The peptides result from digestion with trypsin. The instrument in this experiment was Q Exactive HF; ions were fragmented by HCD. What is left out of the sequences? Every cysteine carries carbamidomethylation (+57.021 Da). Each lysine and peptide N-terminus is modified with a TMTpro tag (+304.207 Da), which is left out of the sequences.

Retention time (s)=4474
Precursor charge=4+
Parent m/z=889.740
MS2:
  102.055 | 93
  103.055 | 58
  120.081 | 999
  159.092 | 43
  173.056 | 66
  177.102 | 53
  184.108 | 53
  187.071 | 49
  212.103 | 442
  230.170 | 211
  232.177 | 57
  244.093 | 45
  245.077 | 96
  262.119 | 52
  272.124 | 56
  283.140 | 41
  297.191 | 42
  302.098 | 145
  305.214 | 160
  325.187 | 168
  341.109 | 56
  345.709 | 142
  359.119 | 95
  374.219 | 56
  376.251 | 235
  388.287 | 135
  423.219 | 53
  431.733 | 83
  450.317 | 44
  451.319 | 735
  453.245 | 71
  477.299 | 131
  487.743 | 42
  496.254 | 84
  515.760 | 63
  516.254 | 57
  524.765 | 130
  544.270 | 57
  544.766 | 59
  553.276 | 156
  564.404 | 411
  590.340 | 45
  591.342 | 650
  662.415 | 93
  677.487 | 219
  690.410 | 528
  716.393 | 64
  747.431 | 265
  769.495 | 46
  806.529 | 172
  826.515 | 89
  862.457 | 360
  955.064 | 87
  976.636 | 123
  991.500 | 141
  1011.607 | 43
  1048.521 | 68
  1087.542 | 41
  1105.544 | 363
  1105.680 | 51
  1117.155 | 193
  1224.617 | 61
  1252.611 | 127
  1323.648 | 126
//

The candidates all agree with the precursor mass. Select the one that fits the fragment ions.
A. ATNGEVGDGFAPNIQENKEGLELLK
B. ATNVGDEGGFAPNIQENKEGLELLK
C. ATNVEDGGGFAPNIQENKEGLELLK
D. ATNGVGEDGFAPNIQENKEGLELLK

B, which is ATNVGDEGGFAPNIQENKEGLELLK. The number of matched b and y ions is 18 for A, 22 for B, 20 for C and 19 for D.

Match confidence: high
Assignments: 120.081: imm F, 451.319: y1, 591.342: b3, 690.410: b4, 212.103: int PN, 564.404: y2, 1105.544: b9, 862.457: b6, 747.431: b5, 376.251: b1, 677.487: y3, 1117.155: y14++, 806.529: y4, 325.187: int PNI, 305.214: intact tag, 302.098: int GDE, 991.500: b7, 477.299: b2, 1252.611: b10, 1323.648: b11, 976.636: y6, 245.077: int DE, 359.119: int GDEG, 102.055: imm E, 662.415: a4, 826.515: y9++, 955.064: y11++, 453.245: int PNIQ, 1048.521: b8, 173.056: int GD, 1224.617: a10, 272.124: int VGD, 184.108: int PN-CO, 262.119: int GGF, 1105.680: y7, 187.071: int EG, 769.495: y8++, 244.093: int EN, 1011.607: y12++, 1087.542: b9-H2O, 283.140: int APN